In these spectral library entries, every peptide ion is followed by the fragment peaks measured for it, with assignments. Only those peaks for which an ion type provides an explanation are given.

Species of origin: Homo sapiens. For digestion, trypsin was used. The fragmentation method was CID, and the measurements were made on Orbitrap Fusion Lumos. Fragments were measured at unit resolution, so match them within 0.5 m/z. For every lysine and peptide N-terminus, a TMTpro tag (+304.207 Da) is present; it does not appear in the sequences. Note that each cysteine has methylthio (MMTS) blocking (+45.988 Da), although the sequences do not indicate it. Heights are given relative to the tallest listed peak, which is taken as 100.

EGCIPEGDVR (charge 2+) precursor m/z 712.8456
257.11 2 "y2-NH3"
274.26 57 "y2"
434.23 7 "b1"
446.27 9 "y4"
491.18 3 "b2"
640.19 7 "b3"
672.36 11 "y6"
673.54 4 "y6 iso1"
703.74 12 "precursor-H2O²⁺"
725.37 4 "a4"
753.34 24 "b4"
973.44 2 "y9-H2O"
979.42 17 "b6"
980.37 3 "b6 iso1"
991.47 14 "y9"
992.35 4 "y9 iso1"
1133.44 2 "b8-H2O"
1151.48 100 "b8"
1152.42 19 "b8 iso1"
1250.56 4 "b9"
Assignment confidence: 99%

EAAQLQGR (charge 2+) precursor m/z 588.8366
434.32 16 "b1"
473.37 12 "y4"
548.42 34 "a3"
558.27 12 "b3-H2O"
576.44 16 "b3"
580.09 100 "precursor-H2O²⁺"
672.26 9 "y6"
704.36 26 "b4"
743.39 31 "y7"
817.43 13 "b5"
818.37 6 "b5 iso1"
945.47 11 "b6"
946.50 7 "b6 iso1"
Assignment confidence: 99%